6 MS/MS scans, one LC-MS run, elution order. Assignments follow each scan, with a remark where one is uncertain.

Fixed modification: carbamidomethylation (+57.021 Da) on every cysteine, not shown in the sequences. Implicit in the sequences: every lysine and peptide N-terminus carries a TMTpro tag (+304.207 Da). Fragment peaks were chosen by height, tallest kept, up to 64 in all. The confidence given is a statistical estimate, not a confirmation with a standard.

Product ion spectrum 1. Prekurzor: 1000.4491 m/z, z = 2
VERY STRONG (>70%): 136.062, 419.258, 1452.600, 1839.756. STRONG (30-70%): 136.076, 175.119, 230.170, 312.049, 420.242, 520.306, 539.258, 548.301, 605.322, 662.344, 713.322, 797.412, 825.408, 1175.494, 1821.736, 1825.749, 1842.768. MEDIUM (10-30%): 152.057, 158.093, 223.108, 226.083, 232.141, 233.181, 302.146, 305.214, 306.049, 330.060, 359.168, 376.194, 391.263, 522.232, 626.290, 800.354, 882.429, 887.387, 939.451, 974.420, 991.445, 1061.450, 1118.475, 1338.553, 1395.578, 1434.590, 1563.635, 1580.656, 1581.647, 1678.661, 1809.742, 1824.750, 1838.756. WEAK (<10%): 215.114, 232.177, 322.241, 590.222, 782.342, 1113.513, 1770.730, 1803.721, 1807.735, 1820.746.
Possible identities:
* N(deam)QGGYGGSSSSSSYGSGR 65%
* NQ(deam)GGYGGSSSSSSYGSGR 30%
These differ only in where the modification sits.
Marked peaks (first sequence): {"136.076": "imm(Y)", "158.093": "y1-NH3", "175.119": "y1", "215.114": "y2-NH3", "232.141": "y2", "302.146": "y3-NH3", "305.214": "tag ion", "359.168": "y4-NH3", "376.194": "y4", "420.242": "b1", "520.306": "a2", "522.232": "y5-NH3", "539.258": "y5", "548.301": "b2", "605.322": "b3", "626.290": "y6", "662.344": "b4", "713.322": "y7", "782.342": "y8-H2O", "797.412": "a5", "800.354": "y8", "825.408": "b5", "882.429": "b6", "887.387": "y9", "939.451": "b7", "974.420": "y10", "991.445": "precursor-H2O 2+", "1061.450": "y11", "1113.513": "b9", "1118.475": "y12", "1175.494": "y13", "1338.553": "y14", "1395.578": "y15", "1434.590": "y16-H2O", "1452.600": "y16", "1563.635": "y17-NH3", "1580.656": "y17", "1581.647": "y17 isotope"}

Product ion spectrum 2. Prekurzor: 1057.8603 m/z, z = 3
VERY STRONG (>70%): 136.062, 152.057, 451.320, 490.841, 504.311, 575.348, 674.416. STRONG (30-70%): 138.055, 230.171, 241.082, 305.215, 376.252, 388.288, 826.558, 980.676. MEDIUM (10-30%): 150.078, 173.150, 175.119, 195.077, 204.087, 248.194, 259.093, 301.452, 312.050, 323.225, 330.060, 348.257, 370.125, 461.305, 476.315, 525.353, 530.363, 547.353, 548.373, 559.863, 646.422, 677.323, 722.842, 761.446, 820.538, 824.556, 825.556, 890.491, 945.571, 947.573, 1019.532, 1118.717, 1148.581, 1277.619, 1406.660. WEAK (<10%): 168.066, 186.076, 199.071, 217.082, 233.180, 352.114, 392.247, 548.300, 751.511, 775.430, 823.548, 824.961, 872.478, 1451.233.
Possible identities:
* AQAVSEEEEEEEGQSSS(ph)PKK isolated at M+1 95%
Molecular formula: C111[13C]21H216N27[15N]6O53P | Calculated monoisotopic mass: 3169.5485 Da | Intensity explained: 55% | Protein match: ATP-dependent RNA helicase DDX24 (Ddx24, Q9ESV0)
Marked peaks: {"199.071": "internal-SE-H2O", "217.082": "internal-SE", "241.082": "internal-EE-H2O", "259.093": "internal-EE", "305.215": "tag ion", "348.257": "a1", "376.252": "b1", "451.320": "y1", "476.315": "a2", "490.841": "y3 2+", "504.311": "b2", "525.353": "y4-H3PO4 2+", "530.363": "internal-PK", "547.353": "a3", "575.348": "b3", "646.422": "a4", "674.416": "b4", "761.446": "b5", "872.478": "b6-H2O", "890.491": "b6", "980.676": "y3", "1019.532": "b7", "1148.581": "b8", "1277.619": "b9", "1406.660": "b10"}

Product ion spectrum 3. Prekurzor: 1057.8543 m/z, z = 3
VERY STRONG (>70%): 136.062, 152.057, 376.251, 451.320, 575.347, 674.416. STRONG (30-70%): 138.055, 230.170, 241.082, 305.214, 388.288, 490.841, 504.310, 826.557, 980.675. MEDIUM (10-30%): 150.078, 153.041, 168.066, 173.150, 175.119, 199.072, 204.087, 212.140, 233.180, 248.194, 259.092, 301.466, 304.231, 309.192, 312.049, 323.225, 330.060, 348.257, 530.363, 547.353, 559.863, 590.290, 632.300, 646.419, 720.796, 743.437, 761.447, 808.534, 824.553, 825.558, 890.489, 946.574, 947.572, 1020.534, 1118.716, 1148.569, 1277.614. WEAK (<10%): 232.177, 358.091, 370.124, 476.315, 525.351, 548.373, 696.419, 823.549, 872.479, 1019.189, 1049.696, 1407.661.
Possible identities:
* AQAVSEEEEEEEGQSSS(ph)PKK isolated at M+1 55%
* AQAVSEEEEEEEGQ(deam)SSS(ph)PKK 40%
Deamidation and a 13C precursor both add about 1 Da.
Protein match: ATP-dependent RNA helicase DDX24 (Ddx24, Q9ESV0)
Marked peaks (first sequence): {"305.214": "tag ion", "348.257": "a1", "376.251": "b1", "451.320": "y1", "476.315": "a2", "490.841": "y3 2+", "504.310": "b2", "525.351": "y4-H3PO4 2+", "547.353": "a3", "575.347": "b3", "646.419": "a4", "674.416": "b4", "743.437": "b5-H2O", "761.447": "b5", "872.479": "b6-H2O", "890.489": "b6", "980.675": "y3", "1049.696": "y4-H3PO4", "1148.569": "b8", "1277.614": "b9"}

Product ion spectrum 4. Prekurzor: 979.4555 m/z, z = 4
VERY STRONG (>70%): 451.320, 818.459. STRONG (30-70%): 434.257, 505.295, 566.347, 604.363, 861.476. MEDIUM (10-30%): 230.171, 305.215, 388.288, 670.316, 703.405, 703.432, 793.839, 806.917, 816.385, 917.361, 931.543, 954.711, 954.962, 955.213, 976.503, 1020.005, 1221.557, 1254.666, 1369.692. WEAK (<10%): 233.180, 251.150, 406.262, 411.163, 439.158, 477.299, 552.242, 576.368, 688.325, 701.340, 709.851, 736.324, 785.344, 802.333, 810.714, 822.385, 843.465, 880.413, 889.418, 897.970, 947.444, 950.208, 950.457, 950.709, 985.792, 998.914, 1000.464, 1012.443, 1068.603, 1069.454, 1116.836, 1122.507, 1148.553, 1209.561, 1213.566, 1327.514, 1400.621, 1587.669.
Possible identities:
* EAVVDLHADDSRIS(ph)EDETERNGDDGTHDK isolated at M+1 85%
* EAVVDLHADDS(ph)RISEDETERNGDDGTHDK isolated at M+1 5%
These differ only in where the modification sits.
Molecular formula: C144[13C]14H252N43[15N]4O66P | Calculated monoisotopic mass: 3912.7896 Da | Intensity explained: 73% | Protein match: Apoptotic chromatin condensation inducer in the nucleus (Acin1, Q9JIX8)
Marked peaks (first sequence): {"251.150": "internal-LH", "305.215": "tag ion", "406.262": "a1", "411.163": "internal-DGTH", "434.257": "b1", "439.158": "internal-HADD", "451.320": "y1", "477.299": "a2", "505.295": "b2", "566.347": "y2", "576.368": "a3", "604.363": "b3", "701.340": "y10-NH3 2+", "703.405": "y3", "703.432": "b4", "709.851": "y10 2+", "806.917": "b12 2+", "816.385": "y12-NH3 2+", "818.459": "b5", "843.465": "y5-H2O", "861.476": "y5", "880.413": "y13-H2O 2+", "889.418": "y13 2+", "897.970": "b14-H3PO4 2+", "931.543": "b6", "954.711": "precursor-H3PO4 4+", "954.962": "precursor-H3PO4 4+ isotope", "955.213": "precursor-H3PO4 4+ 2nd isotope", "976.503": "y6", "1020.005": "b16-H3PO4 2+", "1068.603": "b7", "1148.553": "y8", "1254.666": "b9", "1369.692": "b10"}

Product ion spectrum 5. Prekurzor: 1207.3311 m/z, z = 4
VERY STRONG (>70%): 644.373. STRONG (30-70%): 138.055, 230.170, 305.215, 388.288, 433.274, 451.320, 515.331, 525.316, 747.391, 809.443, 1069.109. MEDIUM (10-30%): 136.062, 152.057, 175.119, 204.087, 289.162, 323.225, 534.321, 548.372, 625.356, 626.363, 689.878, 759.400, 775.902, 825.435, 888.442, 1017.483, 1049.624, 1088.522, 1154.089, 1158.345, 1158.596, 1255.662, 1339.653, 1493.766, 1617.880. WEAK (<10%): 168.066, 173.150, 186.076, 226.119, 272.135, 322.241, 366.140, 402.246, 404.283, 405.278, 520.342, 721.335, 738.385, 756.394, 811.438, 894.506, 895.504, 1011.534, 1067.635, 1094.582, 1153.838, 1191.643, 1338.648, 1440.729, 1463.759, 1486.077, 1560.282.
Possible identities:
* QKS(ph)DAEEDGVTGS(ph)QDEEDSKPKAEEDEILNR isolated at M+1 70%
* QKS(ph)DAEEDGVT(ph)GSQDEEDSKPKAEEDEILNR isolated at M+1 30%
These differ only in where the modification sits.
Protein match: Calnexin (Canx, P35564)
Marked peaks (first sequence): {"175.119": "y1", "272.135": "y2-NH3", "289.162": "y2", "305.215": "tag ion", "402.246": "y3", "405.278": "a1", "433.274": "b1", "515.331": "y4", "520.342": "internal-SK", "525.316": "b4-H3PO4 2+", "625.356": "b6-H3PO4 2+", "626.363": "y5-H2O", "644.373": "y5", "689.878": "b7-H3PO4 2+", "747.391": "b8-H3PO4 2+", "759.400": "y6", "775.902": "b9-H3PO4 2+", "809.443": "y11 2+", "825.435": "b10-H3PO4 2+", "888.442": "y7", "1017.483": "y8", "1049.624": "b4-H3PO4", "1069.109": "y13 2+", "1088.522": "y9", "1255.662": "y16 2+", "1493.766": "b8-H3PO4", "1617.880": "y11"}

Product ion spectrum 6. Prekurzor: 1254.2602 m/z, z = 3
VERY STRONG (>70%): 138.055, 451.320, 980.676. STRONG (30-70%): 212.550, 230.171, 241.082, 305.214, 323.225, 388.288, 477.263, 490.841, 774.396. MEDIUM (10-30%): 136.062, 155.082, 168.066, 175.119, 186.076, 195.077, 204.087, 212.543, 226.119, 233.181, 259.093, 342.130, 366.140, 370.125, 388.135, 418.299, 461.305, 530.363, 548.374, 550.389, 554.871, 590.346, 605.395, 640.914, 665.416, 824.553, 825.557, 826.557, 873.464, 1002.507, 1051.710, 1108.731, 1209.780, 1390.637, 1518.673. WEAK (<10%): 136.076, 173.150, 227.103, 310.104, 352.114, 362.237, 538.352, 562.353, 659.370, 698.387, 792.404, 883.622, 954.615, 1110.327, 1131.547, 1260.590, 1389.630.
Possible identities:
* GDLS(ph)DVEEEEEEEM(ox)DVDEATGAPKK isolated at M+1 99%
Molecular formula: C135[13C]21H251N30[15N]6O65PS | Calculated monoisotopic mass: 3758.7427 Da | Intensity explained: 47% | Protein match: Paired amphipathic helix protein Sin3a (Sin3a, Q60520)
Marked peaks: {"226.119": "internal-GAP", "305.214": "tag ion", "362.237": "b1", "370.125": "internal-EEE-H2O", "388.135": "internal-EEE", "451.320": "y1", "477.263": "b2", "490.841": "y3 2+", "554.871": "y5 2+", "562.353": "a3", "590.346": "b3", "605.395": "y6 2+", "640.914": "y7 2+", "659.370": "b4-H3PO4", "774.396": "b5-H3PO4", "873.464": "b6-H3PO4", "883.622": "y2", "980.676": "y3", "1002.507": "b7-H3PO4", "1051.710": "y4", "1108.731": "y5", "1131.547": "b8-H3PO4", "1209.780": "y6", "1260.590": "b9-H3PO4", "1389.630": "b10-H3PO4", "1390.637": "b10-H3PO4 isotope", "1518.673": "b11-H3PO4"}

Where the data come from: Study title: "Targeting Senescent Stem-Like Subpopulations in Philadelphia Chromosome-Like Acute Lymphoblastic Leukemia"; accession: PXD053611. The sample was obtained from Mus musculus. The protease used was trypsin. MS instrument: Q Exactive HF | fragmentation: HCD.